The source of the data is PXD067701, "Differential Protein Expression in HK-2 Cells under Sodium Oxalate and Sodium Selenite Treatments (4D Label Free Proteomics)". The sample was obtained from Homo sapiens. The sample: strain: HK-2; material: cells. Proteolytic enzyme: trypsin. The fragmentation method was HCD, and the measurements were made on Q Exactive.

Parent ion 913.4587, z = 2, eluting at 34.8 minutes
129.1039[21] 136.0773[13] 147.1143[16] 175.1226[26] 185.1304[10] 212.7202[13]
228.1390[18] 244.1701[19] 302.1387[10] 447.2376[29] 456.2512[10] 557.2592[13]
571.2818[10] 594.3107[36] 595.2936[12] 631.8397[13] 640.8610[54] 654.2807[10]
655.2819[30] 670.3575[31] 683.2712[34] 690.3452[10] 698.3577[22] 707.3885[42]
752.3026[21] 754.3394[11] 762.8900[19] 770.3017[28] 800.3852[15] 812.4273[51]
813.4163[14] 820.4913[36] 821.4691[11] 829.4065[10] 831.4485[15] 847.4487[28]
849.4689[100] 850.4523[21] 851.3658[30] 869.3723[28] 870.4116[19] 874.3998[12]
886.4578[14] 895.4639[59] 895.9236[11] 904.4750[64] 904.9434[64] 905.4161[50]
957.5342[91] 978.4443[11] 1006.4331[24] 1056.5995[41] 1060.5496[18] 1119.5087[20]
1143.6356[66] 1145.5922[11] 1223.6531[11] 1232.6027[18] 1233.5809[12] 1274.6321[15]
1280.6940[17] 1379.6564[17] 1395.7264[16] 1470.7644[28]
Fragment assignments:
ion	m/z
y1 +R	175.1226
y4 +SAN	447.2376
y5 +F	594.3107
y6 +L	707.3885
y7 +L	820.4913
y8 +H	957.5342
y9 +V	1056.5995
y10 +S	1143.6356
y11 +H	1280.6940
y11^2	640.8610
y12 +D	1395.7264
y12^2	698.3577
y13^2 +E	762.8900
y14^2 +V	812.4273
b3 +SDV	302.1387
b6 +EDH	683.2712
b7 +S	770.3017
b8 +V	869.3723
b9 +H	1006.4331
b10 +L	1119.5087
b11 +L	1232.6027
b12 +F	1379.6564
b12^2	690.3452
y11-H2O^2	631.8397
b7-H2O	752.3026
b8-H2O	851.3658
parent-NH3^2	904.9434
Peptide matches:
- SDVEDHSVHLLFSANR: 0.99
PTMs: none | Theoretical neutral mass: 1824.8755 Da | Matched intensity: 52% | Bonds covered: 12 of 15 | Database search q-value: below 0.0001 | Organism: Homo sapiens | Measured neutral mass: 1824.903 Da